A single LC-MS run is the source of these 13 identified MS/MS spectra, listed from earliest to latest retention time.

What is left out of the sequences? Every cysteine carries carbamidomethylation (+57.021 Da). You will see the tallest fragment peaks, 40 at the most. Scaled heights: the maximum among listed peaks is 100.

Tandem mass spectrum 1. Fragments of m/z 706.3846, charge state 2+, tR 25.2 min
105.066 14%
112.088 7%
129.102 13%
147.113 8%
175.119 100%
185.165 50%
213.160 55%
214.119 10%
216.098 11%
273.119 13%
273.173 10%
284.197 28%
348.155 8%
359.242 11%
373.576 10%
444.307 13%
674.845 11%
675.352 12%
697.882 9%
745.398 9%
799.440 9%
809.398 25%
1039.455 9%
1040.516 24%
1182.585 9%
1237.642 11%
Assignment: VLAAGNSPEELRR
Chance of being right: 0.90
Alternatives: none found
Elemental formula: C59H102N20O20 | Bond coverage: 5 of 12 | Precursor neutral mass: 1410.755 Da | Stretches of unproven order: V1-L2, A4-S7, P8-E10, L11-R12
Ion assignments: R-NH3 immonium (112.088) | y1 (175.119) | a2 (185.165) | b2 (213.160) | b3 (284.197) | y3 (444.307) | precursor-NH3 2+ (697.882) | y6 (799.440) | y9-NH3 (1040.516) | y11-NH3 (1182.585) | b12 (1237.642)

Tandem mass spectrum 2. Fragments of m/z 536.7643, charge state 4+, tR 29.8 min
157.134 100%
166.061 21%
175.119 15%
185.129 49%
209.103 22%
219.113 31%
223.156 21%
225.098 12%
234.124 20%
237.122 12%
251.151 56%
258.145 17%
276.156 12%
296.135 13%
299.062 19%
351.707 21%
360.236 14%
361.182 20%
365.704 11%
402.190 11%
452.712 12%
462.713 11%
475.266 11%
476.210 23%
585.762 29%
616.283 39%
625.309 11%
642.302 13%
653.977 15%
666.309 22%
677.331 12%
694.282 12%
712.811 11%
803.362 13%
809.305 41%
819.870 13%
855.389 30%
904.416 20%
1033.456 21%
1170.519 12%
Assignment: ALLHASHMLHETHENFEK
Chance of being right: 0.99
Alternatives: none found
Elemental formula: C94H142N28O28S | Bond coverage: 12 of 17 | Precursor neutral mass: 2143.028 Da | Stretches of unproven order: A1-L2, S6-H7, E14-F16, E17-K18
Ion assignments: a2 (157.134) | b2 (185.129) | internal HA (209.103) | internal LH-CO (223.156) | internal SH (225.098) | internal LH (251.151) | y2-H2O (258.145) | y2 (276.156) | internal HAS (296.135) | b7 2+ (365.704) | y6 2+ (402.190) | y7 2+ (452.712) | y9 2+ (585.762) | y15 3+ (616.283) | y10 2+ (642.302) | y16 3+ (653.977) | y5 (666.309) | y6 (803.362) | y13 2+ (819.870) | y14 2+ (855.389) | y7 (904.416) | y8 (1033.456) | y9 (1170.519)

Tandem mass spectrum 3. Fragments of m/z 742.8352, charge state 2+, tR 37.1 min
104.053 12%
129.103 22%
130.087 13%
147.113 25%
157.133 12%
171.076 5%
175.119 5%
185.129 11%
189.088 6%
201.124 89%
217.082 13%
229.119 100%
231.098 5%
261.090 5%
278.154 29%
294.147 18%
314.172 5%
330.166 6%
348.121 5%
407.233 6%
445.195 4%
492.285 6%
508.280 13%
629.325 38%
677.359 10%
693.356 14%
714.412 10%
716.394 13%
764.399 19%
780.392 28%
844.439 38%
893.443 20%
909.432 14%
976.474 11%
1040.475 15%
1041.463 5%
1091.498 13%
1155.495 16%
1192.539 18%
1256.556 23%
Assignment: VETDMESGQTIM[Oxidation]K
Chance of being right: 0.95
Alternatives: VETDM[Oxidation]ESGQTIMK (prob. 0.05)
Elemental formula: C59H101N15O25S2 | Bond coverage: 10 of 12 | Precursor neutral mass: 1483.656 Da | Stretches of unproven order: V1-E2, G8-Q9
Ion assignments for the first candidate: M immonium (104.053) | y1-H2O (129.103) | y1-NH3 (130.087) | y1 (147.113) | internal TD-CO (189.088) | a2 (201.124) | internal TD (217.082) | b2 (229.119) | internal ET (231.098) | internal ME (261.090) | y2 (294.147) | b3 (330.166) | internal TDM (348.121) | y3 (407.233) | b4 (445.195) | y4 (508.280) | y6 (693.356) | y7-CH4SO (716.394) | y7 (780.392) | y8 (909.432) | y9-CH4SO (976.474) | y9 (1040.475) | y10-CH4SO (1091.498) | y10 (1155.495) | y11 (1256.556)

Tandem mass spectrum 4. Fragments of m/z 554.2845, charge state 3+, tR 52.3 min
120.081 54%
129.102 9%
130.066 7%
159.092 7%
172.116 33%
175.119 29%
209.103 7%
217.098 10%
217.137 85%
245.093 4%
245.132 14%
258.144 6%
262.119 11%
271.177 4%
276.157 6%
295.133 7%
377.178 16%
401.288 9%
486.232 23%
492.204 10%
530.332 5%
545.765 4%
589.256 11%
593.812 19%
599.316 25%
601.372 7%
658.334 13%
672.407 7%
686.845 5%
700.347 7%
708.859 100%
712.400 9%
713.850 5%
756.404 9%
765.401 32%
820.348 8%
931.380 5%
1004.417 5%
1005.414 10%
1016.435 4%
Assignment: MLTENRDEAAELLR
Chance of being right: 0.99
Alternatives: none found
Elemental formula: C68H117N21O25S | Bond coverage: 9 of 13 | Precursor neutral mass: 1659.832 Da | Stretches of unproven order: N5-E8
Ion assignments: y1 (175.119) | a2 (217.137) | b2 (245.132) | y2-NH3 (271.177) | y3 (401.288) | y4 (530.332) | y10 2+ (593.812) | y5 (601.372) | y11 2+ (658.334) | y6 (672.407) | y12-NH3 2+ (700.347) | y12 2+ (708.859) | y13-H2O 2+ (756.404) | y13 2+ (765.401)
Probable co-eluting peptide: RAEEILQNWEDEK/3 at m/z 553.94, with y2 (276.157) | b4 (486.232) | b5 (599.316) | b6 (712.400) | y6 (820.348)

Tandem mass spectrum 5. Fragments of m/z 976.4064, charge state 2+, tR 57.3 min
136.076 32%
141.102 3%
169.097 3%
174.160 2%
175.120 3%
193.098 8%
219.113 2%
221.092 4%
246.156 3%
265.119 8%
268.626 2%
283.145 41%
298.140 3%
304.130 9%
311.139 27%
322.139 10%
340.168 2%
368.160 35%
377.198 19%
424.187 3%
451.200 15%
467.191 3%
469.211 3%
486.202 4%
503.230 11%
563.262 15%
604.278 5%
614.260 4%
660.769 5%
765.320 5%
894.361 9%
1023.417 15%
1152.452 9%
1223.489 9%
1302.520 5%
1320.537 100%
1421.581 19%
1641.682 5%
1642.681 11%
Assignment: YFGYTPAEEESDADMAR
Chance of being right: 0.99
Alternatives: none found
Elemental formula: C84H118N20O32S | Bond coverage: 13 of 16 | Precursor neutral mass: 1950.798 Da | Stretches of unproven order: Y1-F2, S11-D12, A13-D14
Ion assignments: Y immonium (136.076) | internal PA-CO (141.102) | internal PA (169.097) | y1 (175.120) | internal GY-CO (193.098) | internal GY (221.092) | y2 (246.156) | internal YT (265.119) | a2 (283.145) | internal PAE (298.140) | internal GYT-H2O (304.130) | b2 (311.139) | internal GYT (322.139) | a3 (340.168) | b3 (368.160) | y3 (377.198) | internal FGYT (469.211) | y5 (563.262) | b5-H2O (614.260) | y12 2+ (660.769) | y7 (765.320) | y8 (894.361) | y9 (1023.417) | y10 (1152.452) | y11 (1223.489) | y12-H2O (1302.520) | y12 (1320.537) | y13 (1421.581) | y15 (1641.682)

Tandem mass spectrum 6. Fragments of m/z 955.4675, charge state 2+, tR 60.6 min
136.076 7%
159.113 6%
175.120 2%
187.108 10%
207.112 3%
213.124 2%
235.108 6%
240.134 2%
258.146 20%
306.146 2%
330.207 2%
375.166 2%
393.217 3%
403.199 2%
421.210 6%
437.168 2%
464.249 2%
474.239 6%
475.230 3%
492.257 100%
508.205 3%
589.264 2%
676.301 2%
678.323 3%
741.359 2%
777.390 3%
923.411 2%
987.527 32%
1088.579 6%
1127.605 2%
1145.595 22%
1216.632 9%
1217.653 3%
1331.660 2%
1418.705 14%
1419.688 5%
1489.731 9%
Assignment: SVAYASDAGTPLVADPGYR
Chance of being right: 0.99
Alternatives: none found
Elemental formula: C84H128N22O29 | Bond coverage: 12 of 18 | Precursor neutral mass: 1908.920 Da | Stretches of unproven order: S1-V2, A5-S6, P11-L12, A14-D15, P16-Y18
Ion assignments: Y immonium (136.076) | a2 (159.113) | y1 (175.120) | b2 (187.108) | internal AY-CO (207.112) | internal AY (235.108) | b3-H2O (240.134) | b3 (258.146) | internal AYA (306.146) | a4 (393.217) | b4-H2O (403.199) | b4 (421.210) | internal YASD (437.168) | b5-H2O (474.239) | y4-NH3 (475.230) | y4 (492.257) | b7-H2O (676.301) | y6 (678.323) | y7 (777.390) | b10 (923.411) | y9 (987.527) | y10 (1088.579) | y11 (1145.595) | y12 (1216.632) | y13 (1331.660) | y15 (1489.731)

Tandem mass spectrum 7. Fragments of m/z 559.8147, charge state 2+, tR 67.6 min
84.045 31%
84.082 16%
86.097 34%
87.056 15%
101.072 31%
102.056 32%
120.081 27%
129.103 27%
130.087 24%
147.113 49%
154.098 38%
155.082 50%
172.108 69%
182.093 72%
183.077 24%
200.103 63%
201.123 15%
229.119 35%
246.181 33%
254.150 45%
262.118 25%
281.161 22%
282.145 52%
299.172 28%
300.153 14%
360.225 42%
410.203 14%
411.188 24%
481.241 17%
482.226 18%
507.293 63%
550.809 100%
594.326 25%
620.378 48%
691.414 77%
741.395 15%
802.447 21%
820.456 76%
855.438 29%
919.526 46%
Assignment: QAVEALFNVK
Chance of being right: 0.99
Alternatives: none found
Elemental formula: C51H83N13O15 | Bond coverage: 8 of 9 | Precursor neutral mass: 1117.615 Da | Stretches of unproven order: Q1-A2
Ion assignments: E-H2O immonium (84.045) | K-NH3 immonium (84.082) | L/I immonium (86.097) | N immonium (87.056) | a1 (101.072) | E immonium (102.056) | F immonium (120.081) | y1-H2O (129.103) | y1-NH3 (130.087) | y1 (147.113) | a2 (172.108) | b2-H2O (182.093) | b2-NH3 (183.077) | b2 (200.103) | internal VE-CO (201.123) | internal VE (229.119) | y2 (246.181) | internal FN (262.118) | b3-H2O (281.161) | b3-NH3 (282.145) | b3 (299.172) | y3 (360.225) | b4-H2O (410.203) | b4-NH3 (411.188) | b5-H2O (481.241) | b5-NH3 (482.226) | y4 (507.293) | precursor-H2O 2+ (550.809) | b6-H2O (594.326) | y5 (620.378) | y6 (691.414) | b7-H2O (741.395) | y7-H2O (802.447) | y7 (820.456) | b8-H2O (855.438) | y8 (919.526)

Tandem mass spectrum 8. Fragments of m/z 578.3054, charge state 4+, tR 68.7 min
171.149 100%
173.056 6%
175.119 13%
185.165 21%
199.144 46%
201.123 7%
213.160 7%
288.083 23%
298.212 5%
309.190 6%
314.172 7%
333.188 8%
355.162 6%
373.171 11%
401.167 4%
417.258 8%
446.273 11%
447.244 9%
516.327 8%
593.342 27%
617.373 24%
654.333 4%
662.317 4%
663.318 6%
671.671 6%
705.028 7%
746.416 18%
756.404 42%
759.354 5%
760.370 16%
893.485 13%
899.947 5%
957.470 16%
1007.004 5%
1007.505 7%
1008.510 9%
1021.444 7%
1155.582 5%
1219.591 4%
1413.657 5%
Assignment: VVVVDGTKVEEFDFETVNKR
Chance of being right: 0.99
Alternatives: none found
Elemental formula: C103H164N26O34 | Bond coverage: 13 of 19 | Precursor neutral mass: 2309.192 Da | Stretches of unproven order: G6-V9, N18-K19
Ion assignments: a2 (171.149) | y1 (175.119) | b2 (199.144) | internal TV (201.123) | b3 (298.212) | y5 2+ (309.190) | internal VVD (314.172) | internal VDGT (373.171) | y3 (417.258) | y7 2+ (447.244) | y4 (516.327) | y5 (617.373) | y17 3+ (671.671) | y6 (746.416) | y7 (893.485) | y15 2+ (899.947) | y16 2+ (957.470) | y17 2+ (1007.004) | y17 2+ isotope (1007.505) | y8 (1008.510) | y9 (1155.582) | y11 (1413.657)
Probable co-eluting peptide: GDDIYFITGR/2 at m/z 578.79, with b2 (173.056) | b3 (288.083) | y3 (333.188) | b4 (401.167) | y4 (446.273) | y5 (593.342) | y6 (756.404)

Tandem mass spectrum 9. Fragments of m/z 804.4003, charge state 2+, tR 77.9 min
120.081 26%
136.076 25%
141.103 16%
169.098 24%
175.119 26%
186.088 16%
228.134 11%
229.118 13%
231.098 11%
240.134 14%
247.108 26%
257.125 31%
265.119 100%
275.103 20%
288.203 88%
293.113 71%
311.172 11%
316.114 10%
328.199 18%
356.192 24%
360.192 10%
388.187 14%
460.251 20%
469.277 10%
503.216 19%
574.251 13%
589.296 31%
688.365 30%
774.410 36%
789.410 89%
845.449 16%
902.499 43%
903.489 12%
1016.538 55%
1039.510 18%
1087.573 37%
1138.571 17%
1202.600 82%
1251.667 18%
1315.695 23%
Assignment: EYIDANLTVEGDLR
Chance of being right: 0.99
Alternatives: none found
Elemental formula: C69H110N18O26 | Bond coverage: 11 of 13 | Precursor neutral mass: 1606.786 Da | Stretches of unproven order: E1-Y2, G11-D12
Ion assignments: Y immonium (136.076) | y1 (175.119) | internal AN (186.088) | internal NL (228.134) | internal ID (229.118) | a2 (265.119) | b2-H2O (275.103) | y2 (288.203) | b2 (293.113) | b3-H2O (388.187) | y4 (460.251) | b4-H2O (503.216) | b5-H2O (574.251) | y5 (589.296) | y6 (688.365) | y7 (789.410) | y8 (902.499) | y9 (1016.538) | y10 (1087.573) | y11 (1202.600) | y12 (1315.695)

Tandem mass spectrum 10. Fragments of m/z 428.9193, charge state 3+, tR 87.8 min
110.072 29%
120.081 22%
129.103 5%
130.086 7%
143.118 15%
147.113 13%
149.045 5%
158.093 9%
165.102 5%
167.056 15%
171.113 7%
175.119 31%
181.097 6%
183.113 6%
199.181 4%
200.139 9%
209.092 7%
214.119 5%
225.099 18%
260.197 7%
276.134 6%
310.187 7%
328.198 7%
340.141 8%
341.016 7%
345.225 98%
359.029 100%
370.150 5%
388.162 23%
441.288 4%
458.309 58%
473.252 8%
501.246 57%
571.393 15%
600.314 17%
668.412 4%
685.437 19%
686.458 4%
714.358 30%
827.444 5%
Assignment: HSYLVNLLGIR
Chance of being right: 0.99
Alternatives: none found
Elemental formula: C59H97N17O15 | Bond coverage: 8 of 10 | Precursor neutral mass: 1283.736 Da | Stretches of unproven order: H1-S2, G9-I10
Ion assignments: H immonium (110.072) | internal LG-CO (143.118) | y1-NH3 (158.093) | internal LG (171.113) | y1 (175.119) | internal VN (214.119) | b2 (225.099) | y3-NH3 (328.198) | y3 (345.225) | b3-H2O (370.150) | b3 (388.162) | y4 (458.309) | a4 (473.252) | b4 (501.246) | y5 (571.393) | b5 (600.314) | y6-NH3 (668.412) | y6 (685.437) | b6 (714.358) | b7 (827.444)

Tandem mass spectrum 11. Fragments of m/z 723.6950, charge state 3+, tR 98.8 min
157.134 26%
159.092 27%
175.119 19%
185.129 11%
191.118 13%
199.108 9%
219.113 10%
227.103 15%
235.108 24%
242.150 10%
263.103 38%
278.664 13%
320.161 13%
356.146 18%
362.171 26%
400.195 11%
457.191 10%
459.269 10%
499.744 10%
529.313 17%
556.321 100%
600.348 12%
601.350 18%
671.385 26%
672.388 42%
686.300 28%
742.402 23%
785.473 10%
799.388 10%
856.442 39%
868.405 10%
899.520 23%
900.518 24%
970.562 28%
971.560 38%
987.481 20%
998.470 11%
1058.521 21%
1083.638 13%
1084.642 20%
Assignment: ALPEETSAALQAMNWPGNIR
Chance of being right: 0.90
Alternatives: none found
Elemental formula: C94H149N27O30S | Bond coverage: 9 of 19 | Precursor neutral mass: 2168.063 Da | Stretches of unproven order: A1-L2, P3-A8, A9-Q11, G17-I19
Ion assignments: a2 (157.134) | W immonium (159.092) | y1 (175.119) | b2 (185.129) | y5 2+ (278.664) | internal PEE (356.146) | internal PEET (457.191) | y4 (459.269) | y5 (556.321) | y6 (742.402) | b8 (799.388) | y7 (856.442) | y8 (987.481) | y9 (1058.521)

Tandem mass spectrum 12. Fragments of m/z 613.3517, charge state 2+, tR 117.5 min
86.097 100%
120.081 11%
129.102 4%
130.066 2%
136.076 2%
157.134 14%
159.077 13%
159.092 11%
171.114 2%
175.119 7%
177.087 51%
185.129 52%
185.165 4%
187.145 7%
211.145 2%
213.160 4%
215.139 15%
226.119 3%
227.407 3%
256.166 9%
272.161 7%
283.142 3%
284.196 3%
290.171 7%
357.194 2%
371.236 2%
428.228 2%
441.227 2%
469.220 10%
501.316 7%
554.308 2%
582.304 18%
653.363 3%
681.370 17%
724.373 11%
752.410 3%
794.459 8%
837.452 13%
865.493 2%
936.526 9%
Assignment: LAAPGAGWLVLTG
Chance of being right: 0.99
Alternatives: none found
Elemental formula: C58H92N14O15 | Bond coverage: 6 of 12 | Precursor neutral mass: 1224.689 Da | Stretches of unproven order: L1-A2, P4-W8, T12-G13
Ion assignments: L/I immonium (86.097) | a2 (157.134) | y2-H2O (159.077) | W immonium (159.092) | y2 (177.087) | b2 (185.129) | internal LV-CO (185.165) | internal LT-CO (187.145) | internal LV (213.160) | internal LT (215.139) | internal APG (226.119) | b3 (256.166) | y3-H2O (272.161) | internal PGAG (283.142) | y3 (290.171) | internal GWL (357.194) | y4-H2O (371.236) | internal AGWL (428.228) | internal PGAGW (469.220) | internal PGAGWL (582.304) | b8 (724.373) | b9 (837.452) | b10 (936.526)

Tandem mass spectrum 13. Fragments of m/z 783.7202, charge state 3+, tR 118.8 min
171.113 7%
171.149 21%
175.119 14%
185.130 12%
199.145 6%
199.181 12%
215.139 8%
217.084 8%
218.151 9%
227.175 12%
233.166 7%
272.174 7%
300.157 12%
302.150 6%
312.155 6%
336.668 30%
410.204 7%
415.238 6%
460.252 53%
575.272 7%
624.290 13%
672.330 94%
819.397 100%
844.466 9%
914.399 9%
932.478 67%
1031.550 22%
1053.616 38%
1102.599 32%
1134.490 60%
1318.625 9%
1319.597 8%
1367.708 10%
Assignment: AGAQEWAAEYGIAVIFPDTSPR
Chance of being right: 0.99
Alternatives: none found
Elemental formula: C107H157N27O33 | Bond coverage: 11 of 21 | Precursor neutral mass: 2348.139 Da | Stretches of unproven order: A1-E9, Y10-G11, T19-S20
Ion assignments: internal GI (171.113) | y1 (175.119) | internal IA (185.130) | internal DT (217.084) | y2 (272.174) | y6 2+ (336.668) | y7 2+ (410.204) | y4 (460.252) | y5 (575.272) | y6 (672.330) | y7 (819.397) | b9 (914.399) | y8 (932.478) | y9 (1031.550) | y10 (1102.599) | b11 (1134.490) | b13 (1318.625)

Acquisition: Species: Paracoccus denitrificans PD1222. Experimental condition: strain: PD1222; material: cells; time: mid-exponential phase; extract: SDS lysate, tryptic peptides (SP3). The protease used was trypsin. Instrument | Q Exactive.